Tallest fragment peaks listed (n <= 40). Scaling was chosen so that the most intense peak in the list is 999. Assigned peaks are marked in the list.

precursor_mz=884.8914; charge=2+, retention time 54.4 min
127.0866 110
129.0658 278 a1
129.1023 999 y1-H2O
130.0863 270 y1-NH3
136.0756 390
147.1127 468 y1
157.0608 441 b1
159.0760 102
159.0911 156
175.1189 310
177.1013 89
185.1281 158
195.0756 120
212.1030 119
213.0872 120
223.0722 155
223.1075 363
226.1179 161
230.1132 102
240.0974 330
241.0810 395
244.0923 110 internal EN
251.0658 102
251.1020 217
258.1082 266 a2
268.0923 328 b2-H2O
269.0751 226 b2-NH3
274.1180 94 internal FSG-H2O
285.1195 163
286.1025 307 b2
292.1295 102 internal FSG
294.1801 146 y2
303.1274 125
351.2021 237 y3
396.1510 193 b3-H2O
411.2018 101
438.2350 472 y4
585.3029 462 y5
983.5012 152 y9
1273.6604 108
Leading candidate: (fo)-QEQENEGNNIFSGFK
Confidence: moderate
Other contenders: none found

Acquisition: Digestion was done with trypsin. Fragmentation: HCD.